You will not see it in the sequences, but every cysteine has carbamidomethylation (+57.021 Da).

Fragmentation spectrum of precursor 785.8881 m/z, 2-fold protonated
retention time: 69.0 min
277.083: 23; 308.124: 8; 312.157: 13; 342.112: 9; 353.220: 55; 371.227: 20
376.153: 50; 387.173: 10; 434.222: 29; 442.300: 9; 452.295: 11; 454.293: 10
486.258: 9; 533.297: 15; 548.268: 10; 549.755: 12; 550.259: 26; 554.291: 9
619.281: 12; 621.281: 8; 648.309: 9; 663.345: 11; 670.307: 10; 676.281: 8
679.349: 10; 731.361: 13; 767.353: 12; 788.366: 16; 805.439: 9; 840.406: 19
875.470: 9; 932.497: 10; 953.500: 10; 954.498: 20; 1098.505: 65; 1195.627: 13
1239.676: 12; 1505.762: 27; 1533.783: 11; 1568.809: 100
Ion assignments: [(434.222, "y4+"), (533.297, "y5+"), (840.406, "y8+"), (953.500, "y9+"), (1195.627, "y11+"), (277.083, "b2+"), (376.153, "b3+"), (731.361, "b6+"), (312.157, "b3-CH4SO+"), (308.124, "SGY internal")]
Putative peptide: M(+15.99)EVIELSGYVSAEK
Confidence in the match: fairly high, 90%
Runners-up: nothing close
Modified residues: oxidation on M1
Molecular formula: C68H111N15O25S
Calculated mass: 1569.7596 Da
Precursor error: +1.3 ppm
Cleavages seen: 6 of 13
Source protein: Lon protease homolog, mitochondrial (pim1, Q09769)
Taxon: Schizosaccharomyces pombe
Neutral mass: 1569.762 Da

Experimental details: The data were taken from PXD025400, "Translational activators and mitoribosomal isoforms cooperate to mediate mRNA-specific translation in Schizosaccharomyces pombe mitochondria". The sample under study is from Schizosaccharomyces pombe 927. Anti-cMyc immunoprecipitation from mitochondria (Mg2+), short SDS-PAGE migration, Coomassie staining, in-gel trypsin digestion; nanoElute C18 Aurora column 100 min gradient, timsTOF Pro PASEF DDA, m/z 100-1700. Sample details: material: mitochondria; extract: anti-cMyc immunoprecipitate. Enzyme: trypsin. Spectra were acquired on timsTOF Pro.